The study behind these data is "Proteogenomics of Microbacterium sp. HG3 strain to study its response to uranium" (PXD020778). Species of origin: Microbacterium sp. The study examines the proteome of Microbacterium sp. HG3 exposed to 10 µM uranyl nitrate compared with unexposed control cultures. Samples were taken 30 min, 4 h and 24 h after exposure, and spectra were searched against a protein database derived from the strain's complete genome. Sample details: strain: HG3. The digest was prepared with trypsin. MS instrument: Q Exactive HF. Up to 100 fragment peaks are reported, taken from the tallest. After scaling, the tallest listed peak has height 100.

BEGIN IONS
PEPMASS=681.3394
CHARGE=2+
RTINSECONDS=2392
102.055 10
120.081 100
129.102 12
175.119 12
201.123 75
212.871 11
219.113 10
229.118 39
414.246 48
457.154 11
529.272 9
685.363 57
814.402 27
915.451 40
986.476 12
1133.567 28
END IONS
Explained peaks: 175.12 [y1], 414.25 [y4], 529.27 [y5], 685.36 [y7], 814.40 [y8], 915.45 [y9], 1133.57 [y11], 229.12 [b2], 102.06 [a1], 201.12 [a2], 219.11 [internal-FA], 120.08 [immonium F]
Peptide call: EVFATEGVDAPAR
Confidence in the match: confident
Modifications: none
Elemental formula: C59H92N16O21
Theoretical neutral mass: 1360.6623 Da
Mass error: +1.4 ppm
Intensity explained: 91%
Cleavages seen: 7 of 12
Observed mass: 1360.664 Da
Stretches of unproven order: E1-V2, F3-A4, G7-V8, A10-A12